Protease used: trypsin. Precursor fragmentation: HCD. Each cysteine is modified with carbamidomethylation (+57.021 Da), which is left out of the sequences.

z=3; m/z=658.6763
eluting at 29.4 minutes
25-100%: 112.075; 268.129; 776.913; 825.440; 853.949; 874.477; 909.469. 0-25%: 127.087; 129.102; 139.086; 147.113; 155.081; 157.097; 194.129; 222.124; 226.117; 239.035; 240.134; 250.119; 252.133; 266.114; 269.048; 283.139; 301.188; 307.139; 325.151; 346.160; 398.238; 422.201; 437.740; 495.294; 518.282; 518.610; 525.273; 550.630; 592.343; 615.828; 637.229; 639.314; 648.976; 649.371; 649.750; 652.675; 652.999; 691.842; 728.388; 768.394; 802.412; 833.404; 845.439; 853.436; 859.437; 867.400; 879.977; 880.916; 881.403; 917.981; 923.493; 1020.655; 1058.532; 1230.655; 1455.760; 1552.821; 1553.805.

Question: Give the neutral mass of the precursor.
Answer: 1973.007 Da, i.e. (m/z − 1.00728) × 3.

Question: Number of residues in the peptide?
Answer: A total of 20 residues.

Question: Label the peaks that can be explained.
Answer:
- a1, 112.075
- internal GP-CO, 127.087
- y1-H2O, 129.102
- y1, 147.113
- internal GP, 155.081
- internal PQ, 226.117
- a2, 240.134
- b2-H2O, 250.119
- internal GPP, 252.133
- b2, 268.129
- internal QGP, 283.139
- y3, 301.188
- b3-H2O, 307.139
- b3, 325.151
- y4, 398.238
- b4, 422.201
- y9 2+, 437.740
- y5, 495.294
- y17 3+, 550.630
- y6, 592.343
- y13 2+, 615.828
- y7, 649.371
- p-H2O 3+, 652.675
- p-NH3 3+, 652.999
- b14 2+, 691.842
- y15 2+, 728.388
- y16-NH3 2+, 768.394
- y16 2+, 776.913
- y17 2+, 825.440
- y18-NH3 2+, 845.439
- y18 2+, 853.949
- y9, 874.477
- y19-NH3 2+, 909.469
- y19 2+, 917.981
- y13, 1230.655
- y15, 1455.760
- y16, 1552.821

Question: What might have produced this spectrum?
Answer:
* [Acetyl]-PQGPPPQGGNKPQGPPPPGK, probability 0.99